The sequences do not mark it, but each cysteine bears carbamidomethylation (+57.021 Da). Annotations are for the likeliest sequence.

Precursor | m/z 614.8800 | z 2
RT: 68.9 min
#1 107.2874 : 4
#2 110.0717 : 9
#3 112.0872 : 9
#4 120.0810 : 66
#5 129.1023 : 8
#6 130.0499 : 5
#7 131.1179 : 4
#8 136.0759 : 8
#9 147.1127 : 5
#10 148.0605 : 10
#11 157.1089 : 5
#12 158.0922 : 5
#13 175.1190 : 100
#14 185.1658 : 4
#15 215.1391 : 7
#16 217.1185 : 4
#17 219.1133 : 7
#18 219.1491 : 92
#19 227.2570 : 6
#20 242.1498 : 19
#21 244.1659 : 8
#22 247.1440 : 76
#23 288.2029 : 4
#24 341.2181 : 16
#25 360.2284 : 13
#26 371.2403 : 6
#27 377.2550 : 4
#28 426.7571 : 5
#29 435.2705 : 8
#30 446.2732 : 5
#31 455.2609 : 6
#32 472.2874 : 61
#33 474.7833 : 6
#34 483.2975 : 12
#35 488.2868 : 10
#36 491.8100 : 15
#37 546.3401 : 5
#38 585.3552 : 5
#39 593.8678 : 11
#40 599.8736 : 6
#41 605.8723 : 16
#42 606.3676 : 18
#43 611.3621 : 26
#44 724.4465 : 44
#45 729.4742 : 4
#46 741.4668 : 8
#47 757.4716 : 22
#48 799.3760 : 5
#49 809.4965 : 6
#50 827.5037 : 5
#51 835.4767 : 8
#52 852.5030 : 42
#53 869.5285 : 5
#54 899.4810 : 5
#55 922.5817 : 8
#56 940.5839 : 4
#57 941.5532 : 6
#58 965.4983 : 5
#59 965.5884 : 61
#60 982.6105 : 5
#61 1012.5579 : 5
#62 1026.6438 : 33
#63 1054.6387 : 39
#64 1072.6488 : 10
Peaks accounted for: 175.1190 y1 +R, 288.2029 y2 +L, 472.2874 y4 +PS, 741.4668 y6 +LR, 371.2403 y6(2+), 869.5285 y7 +Q, 435.2705 y7(2+), 982.6105 y8 +L, 491.8100 y8(2+), 247.1440 b2 +FV, 360.2284 b3 +L, 488.2868 b4 +Q, 757.4716 b6 +LR, 941.5532 b8 +PS, 1054.6387 b9 +L, 157.1089 y1-H2O, 158.0922 y1-NH3, 455.2609 y4-NH3, 611.3621 y5-NH3, 724.4465 y6-NH3, 852.5030 y7-NH3, 426.7571 y7-NH3(2+), 965.5884 y8-NH3, 483.2975 y8-NH3(2+), 219.1491 a2, 729.4742 a6, 1026.6438 a9, 605.8723 precursor-H2O(2+), 606.3676 precursor-NH3(2+), 242.1498 internal LQ, 341.2181 internal VLQ, 112.0872 R-NH3 immonium, 120.0810 F immonium
Best hit: FVLQLRPSLR (0.99)
Calculated monoisotopic mass: 1227.7452 Da
Error: +0.2 ppm
Share of listed intensity explained: 82%
Backbone bonds with an ion: 6 of 9
Neutral mass: 1227.745 Da
Termini: one end was not made by the enzyme
Residues the ladder does not order: F1-V2, L5-R6, P7-S8

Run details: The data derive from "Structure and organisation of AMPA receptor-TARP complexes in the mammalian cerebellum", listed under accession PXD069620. Source species: Sus scrofa domesticus. Native AMPA receptor complexes were purified from pig cerebellar synaptosomes with a GluA4-selective nanobody and analysed by label-free semi-quantitative proteomics to define core subunit and auxiliary subunit (TARP) composition. Triplicate purifications compared digitonin solubilisation, solubilisation with LMNG, and digitonin solubilisation after immunodepletion of GluA2. Sample details: material: cerebellar synaptosome AMPA receptor complexes; treatment: GluA4 nanobody (Nb74) pull-down. Peptides were generated by digestion with trypsin. Spectra were recorded on Q Exactive Plus using HCD fragmentation.